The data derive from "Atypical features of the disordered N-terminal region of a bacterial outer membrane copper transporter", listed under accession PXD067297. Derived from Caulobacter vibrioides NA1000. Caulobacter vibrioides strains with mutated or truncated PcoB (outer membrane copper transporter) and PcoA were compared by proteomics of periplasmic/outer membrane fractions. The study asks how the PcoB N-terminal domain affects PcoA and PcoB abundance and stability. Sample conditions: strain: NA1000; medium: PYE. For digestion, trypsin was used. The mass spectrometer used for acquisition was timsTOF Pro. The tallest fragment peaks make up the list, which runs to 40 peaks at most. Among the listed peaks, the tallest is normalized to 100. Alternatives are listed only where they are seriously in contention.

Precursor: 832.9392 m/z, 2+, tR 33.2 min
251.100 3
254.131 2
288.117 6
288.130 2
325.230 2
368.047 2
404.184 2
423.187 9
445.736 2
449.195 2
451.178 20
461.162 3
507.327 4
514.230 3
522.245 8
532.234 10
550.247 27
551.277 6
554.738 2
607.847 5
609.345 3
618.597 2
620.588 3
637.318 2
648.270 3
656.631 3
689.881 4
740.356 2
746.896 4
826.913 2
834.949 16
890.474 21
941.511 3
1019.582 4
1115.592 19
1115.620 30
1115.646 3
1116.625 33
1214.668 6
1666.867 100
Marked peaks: 890.474 (y(8)), 445.736 (y(8)++), 1115.620 (y(10) +PK), 1214.668 (y(11) +V), 607.847 (y(11)++), 746.896 (y(13)++ +DY), 288.117 (b(3) +TAD), 451.178 (b(4) +Y), 550.247 (b(5) +V), 532.234 (b(5)-H2O), 423.187 (a(4)), 507.327 (int(PKPAL)), 1116.625 (y(10) isotope)
Sequence: TADYVPKPALATFDR
Confidence: 75%
Precursor neutral mass: 1663.864 Da